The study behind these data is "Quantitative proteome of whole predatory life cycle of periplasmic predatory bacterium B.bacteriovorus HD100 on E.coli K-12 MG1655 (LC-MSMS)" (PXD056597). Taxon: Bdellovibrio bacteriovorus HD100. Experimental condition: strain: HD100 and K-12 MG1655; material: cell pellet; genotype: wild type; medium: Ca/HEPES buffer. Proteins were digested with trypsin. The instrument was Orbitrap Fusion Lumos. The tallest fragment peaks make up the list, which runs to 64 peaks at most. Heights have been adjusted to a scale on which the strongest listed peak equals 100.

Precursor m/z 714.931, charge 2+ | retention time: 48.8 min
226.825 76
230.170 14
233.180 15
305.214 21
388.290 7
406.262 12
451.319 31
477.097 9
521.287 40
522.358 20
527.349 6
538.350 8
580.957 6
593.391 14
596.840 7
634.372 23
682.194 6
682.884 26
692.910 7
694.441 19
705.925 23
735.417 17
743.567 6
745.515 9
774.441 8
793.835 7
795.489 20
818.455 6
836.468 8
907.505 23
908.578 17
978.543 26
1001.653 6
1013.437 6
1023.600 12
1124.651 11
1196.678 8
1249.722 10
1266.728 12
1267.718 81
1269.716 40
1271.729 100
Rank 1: [+304.2071]-TDLTTAAK[+304.2071]
Probability correct: 99%
Modifications: a TMTpro tag on the N-terminus and a TMTpro tag on K8
Theoretical neutral mass: 1427.8481 Da
Intensity explained: 40%
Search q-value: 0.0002
Protein: Lipoprotein (Bd2371, Q6MKL7)
Location: 345-352
Neutral mass: 1427.847 Da
Labelled peaks: 305.214 is tag ion, 406.262 is b1, 451.319 is y1, 521.287 is b2, 522.358 is y2, 593.391 is y3, 634.372 is b3, 694.441 is y4, 705.925 is parent-H2O++, 735.417 is b4, 795.489 is y5, 818.455 is b5-H2O, 836.468 is b5, 907.505 is b6, 908.578 is y6, 978.543 is b7, 1023.600 is y7